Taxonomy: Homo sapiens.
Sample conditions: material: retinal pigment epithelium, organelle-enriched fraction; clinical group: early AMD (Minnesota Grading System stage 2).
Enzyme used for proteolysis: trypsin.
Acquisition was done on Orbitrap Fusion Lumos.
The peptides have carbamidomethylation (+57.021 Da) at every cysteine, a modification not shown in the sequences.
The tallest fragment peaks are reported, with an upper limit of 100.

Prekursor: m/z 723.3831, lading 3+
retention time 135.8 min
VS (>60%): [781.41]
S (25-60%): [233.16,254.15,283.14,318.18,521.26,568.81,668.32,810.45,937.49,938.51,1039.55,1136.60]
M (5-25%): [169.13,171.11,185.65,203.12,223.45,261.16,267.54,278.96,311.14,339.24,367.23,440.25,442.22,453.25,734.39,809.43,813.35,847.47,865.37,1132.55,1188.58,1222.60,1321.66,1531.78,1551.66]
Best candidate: IFGYPVGIVGNNGVLFSESAK, 90%
PTMs: none
Formula: C101H154N24O29
Calculated mass: 2167.1314 Da
Explained intensity: 47%
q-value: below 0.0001
Residues whose order the peaks leave open: I1-F2, Y4-G7, G10-N12, G13-V14, S17-K21
Identified fragments: 781.41 y7, 668.32 y6, 233.16 a2, 937.49 y9, 521.26 y5, 318.18 b3, 254.15 internal PVG, 1222.60 y12, 734.39 b7, 367.23 internal PVGI, 171.11 internal GI, 847.47 b8, 1321.66 y13, 261.16 b2